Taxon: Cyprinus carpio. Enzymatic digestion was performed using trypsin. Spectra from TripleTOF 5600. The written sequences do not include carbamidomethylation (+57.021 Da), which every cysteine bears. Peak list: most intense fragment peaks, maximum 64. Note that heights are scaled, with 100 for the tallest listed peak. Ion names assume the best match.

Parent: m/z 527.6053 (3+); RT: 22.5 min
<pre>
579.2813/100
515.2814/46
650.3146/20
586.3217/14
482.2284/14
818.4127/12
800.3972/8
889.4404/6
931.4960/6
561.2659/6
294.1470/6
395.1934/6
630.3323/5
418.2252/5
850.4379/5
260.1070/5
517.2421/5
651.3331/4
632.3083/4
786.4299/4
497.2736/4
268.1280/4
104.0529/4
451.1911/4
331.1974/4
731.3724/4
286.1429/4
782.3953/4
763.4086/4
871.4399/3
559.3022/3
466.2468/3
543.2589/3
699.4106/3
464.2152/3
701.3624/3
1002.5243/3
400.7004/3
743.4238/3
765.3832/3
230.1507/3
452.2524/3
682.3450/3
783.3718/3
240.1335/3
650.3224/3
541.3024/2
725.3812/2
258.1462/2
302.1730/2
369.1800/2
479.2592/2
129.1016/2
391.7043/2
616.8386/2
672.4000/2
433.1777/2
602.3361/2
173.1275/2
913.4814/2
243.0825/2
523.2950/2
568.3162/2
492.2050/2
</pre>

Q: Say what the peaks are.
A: {"294.15": "y2 +M[Oxidation]K", "395.19": "y3 +T", "482.23": "y4 +S", "579.28": "y5 +P", "650.31": "y6 +A", "763.41": "y7 +L", "850.44": "y8 +S", "725.38": "y13²⁺", "260.11": "b2 +MQ", "517.24": "b4 +KE", "630.33": "b5 +I", "731.37": "b6 +T", "818.41": "b7 +S", "931.50": "b8 +L", "466.25": "b8²⁺", "1002.52": "b9 +A", "129.10": "y1-H2O", "230.15": "y2-CH4SO", "331.20": "y3-CH4SO", "464.22": "y4-H2O", "515.28": "y5-CH4SO", "561.27": "y5-H2O", "586.32": "y6-CH4SO", "632.31": "y6-H2O", "786.43": "y8-CH4SO", "243.08": "b2-NH3", "800.40": "b7-H2O", "400.70": "b7-H2O²⁺", "913.48": "b8-H2O", "602.34": "a5", "240.13": "int(KE-H2O)", "258.15": "int(KE)", "302.17": "int(ITS)", "433.18": "int(PSTM[Oxidation])", "104.05": "immonium M"}

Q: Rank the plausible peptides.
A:
* MQKEITSLAPSTM[Oxidation]K (99%)

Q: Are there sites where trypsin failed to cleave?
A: Yes; the enzyme missed 1, after K3.

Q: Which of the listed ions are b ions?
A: b2, b4, b5, b6, b7, b8 and b9.

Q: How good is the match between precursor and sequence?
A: The theoretical value, m/z 527.6056, yields a relative error of -0.6 ppm.